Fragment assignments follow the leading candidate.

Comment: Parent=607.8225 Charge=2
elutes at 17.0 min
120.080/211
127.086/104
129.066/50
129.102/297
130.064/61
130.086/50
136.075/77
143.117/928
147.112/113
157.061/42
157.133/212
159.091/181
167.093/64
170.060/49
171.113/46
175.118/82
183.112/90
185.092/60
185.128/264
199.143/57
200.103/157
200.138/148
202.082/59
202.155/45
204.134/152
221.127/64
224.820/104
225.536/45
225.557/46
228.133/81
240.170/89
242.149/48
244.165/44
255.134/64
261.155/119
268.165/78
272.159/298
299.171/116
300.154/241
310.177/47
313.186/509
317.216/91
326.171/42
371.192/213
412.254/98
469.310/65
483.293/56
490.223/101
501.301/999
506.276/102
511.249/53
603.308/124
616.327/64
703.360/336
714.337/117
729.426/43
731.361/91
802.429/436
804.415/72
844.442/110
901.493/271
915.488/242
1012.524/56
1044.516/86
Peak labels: 129.102 [y1-H2O], 130.086 [y1-NH3], 143.117 [a1], 147.112 [y1], 171.113 [b1], 261.155 [y2], 272.159 [a2], 300.154 [b2], 313.186 [internal AIQ], 371.192 [b3], 490.223 [y4], 603.308 [y5], 714.337 [y6-NH3], 731.361 [y6], 844.442 [y7], 915.488 [y8], 1044.516 [y9]
Top candidate: [Carbamidomethyl]-LEAIQINDNK (80%); or LE[Carbamidomethyl]AIQINDNK (5%)
These differ only in where the modification sits.
Measured neutral mass: 1213.630 Da

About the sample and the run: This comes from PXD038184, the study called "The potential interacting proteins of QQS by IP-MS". Source species: Arabidopsis thaliana. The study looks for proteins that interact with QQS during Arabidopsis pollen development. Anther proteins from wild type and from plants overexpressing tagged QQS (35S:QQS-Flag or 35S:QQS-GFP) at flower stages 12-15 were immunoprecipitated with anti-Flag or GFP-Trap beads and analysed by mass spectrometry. The sample: material: anthers; time: flower stage 12-15; extract: immunoprecipitate. Protein cleavage by trypsin. The instrument in this experiment was LTQ; ions were fragmented by HCD.